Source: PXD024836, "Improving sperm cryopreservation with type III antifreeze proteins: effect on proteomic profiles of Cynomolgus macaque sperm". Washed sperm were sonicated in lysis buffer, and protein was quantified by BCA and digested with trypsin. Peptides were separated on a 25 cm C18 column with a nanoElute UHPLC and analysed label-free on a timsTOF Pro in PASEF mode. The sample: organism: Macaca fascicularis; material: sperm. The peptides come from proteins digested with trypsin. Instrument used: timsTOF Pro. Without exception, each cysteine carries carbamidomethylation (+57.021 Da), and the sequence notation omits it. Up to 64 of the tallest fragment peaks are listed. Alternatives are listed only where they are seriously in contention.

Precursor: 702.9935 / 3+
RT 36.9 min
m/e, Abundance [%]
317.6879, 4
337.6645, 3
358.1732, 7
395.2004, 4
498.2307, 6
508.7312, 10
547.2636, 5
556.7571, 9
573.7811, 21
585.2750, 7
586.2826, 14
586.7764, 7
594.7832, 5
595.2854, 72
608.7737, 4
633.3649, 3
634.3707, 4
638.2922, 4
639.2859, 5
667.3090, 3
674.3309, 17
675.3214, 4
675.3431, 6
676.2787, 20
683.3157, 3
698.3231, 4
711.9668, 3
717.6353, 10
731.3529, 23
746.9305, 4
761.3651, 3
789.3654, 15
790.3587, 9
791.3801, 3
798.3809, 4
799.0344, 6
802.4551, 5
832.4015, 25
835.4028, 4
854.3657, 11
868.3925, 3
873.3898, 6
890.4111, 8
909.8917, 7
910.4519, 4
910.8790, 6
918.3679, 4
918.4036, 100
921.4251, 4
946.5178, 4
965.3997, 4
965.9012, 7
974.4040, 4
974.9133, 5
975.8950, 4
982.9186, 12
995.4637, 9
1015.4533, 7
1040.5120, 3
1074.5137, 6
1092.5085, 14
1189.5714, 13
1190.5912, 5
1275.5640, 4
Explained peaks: 498.2307: b8++ | 586.2826: b10-H2O++ | 586.7764: b10-NH3++ | 595.2854: b10++ | 918.4036: y9 | 995.4637: b8 | 1015.4533: y10 | 1074.5137: b9-H2O | 1092.5085: b9 | 1189.5714: b10
Putative peptide: NFEMLGRFPPQEADAQGSL (low)